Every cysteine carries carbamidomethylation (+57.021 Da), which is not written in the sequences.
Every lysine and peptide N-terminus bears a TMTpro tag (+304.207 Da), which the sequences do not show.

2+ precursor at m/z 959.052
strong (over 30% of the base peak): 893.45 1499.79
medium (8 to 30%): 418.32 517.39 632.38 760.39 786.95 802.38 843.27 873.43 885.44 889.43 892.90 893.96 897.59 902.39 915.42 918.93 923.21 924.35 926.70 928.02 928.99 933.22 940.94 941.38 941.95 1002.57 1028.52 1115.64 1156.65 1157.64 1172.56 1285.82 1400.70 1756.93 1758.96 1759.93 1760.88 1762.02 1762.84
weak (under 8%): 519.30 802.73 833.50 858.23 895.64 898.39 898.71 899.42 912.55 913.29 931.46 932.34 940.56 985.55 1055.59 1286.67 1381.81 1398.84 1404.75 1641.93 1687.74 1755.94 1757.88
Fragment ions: y5 519.30, y6 +L 632.38, y8 +GI 802.38, y9 +I 915.42, y10 +L 1028.52, y11 +E 1157.64, y13 +NE 1400.70, y14 +V 1499.79, b1 +I 418.32, b2 +V 517.39, b4 +NE 760.39, b5 +E 889.43, b6 +L 1002.57, b7 +I 1115.64, b8 +G 1172.56, b9 +I 1285.82, b10 +L 1398.84, b13 +GGE 1641.93, y9-H2O 897.59, b6-NH3 985.55, b10-NH3 1381.81
Proposed peptide: IVNEELIGILGGETR
Assignment confidence: high
Elemental formula: C78[13C]7H146N20[15N]2O27; Theoretical neutral mass: 1916.0903 Da; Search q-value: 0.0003; From protein: Signal recognition particle protein (ffh, A0ABY3WG47); Organism: Streptomyces formicae; Neutral mass: 1916.089 Da; Residues the ladder does not order: N3-E4, G11-E13, T14-R15

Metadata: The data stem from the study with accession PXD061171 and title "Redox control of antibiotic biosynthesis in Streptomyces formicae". Source organism: Streptomyces formicae. Sample details: material: whole-cell biomass; medium: SFM agar; time: 5 days growth. The enzyme used for digestion was trypsin. Precursors were fragmented using CID; instrument: Orbitrap Eclipse. The fragment scans are low resolution (about ±0.5 m/z).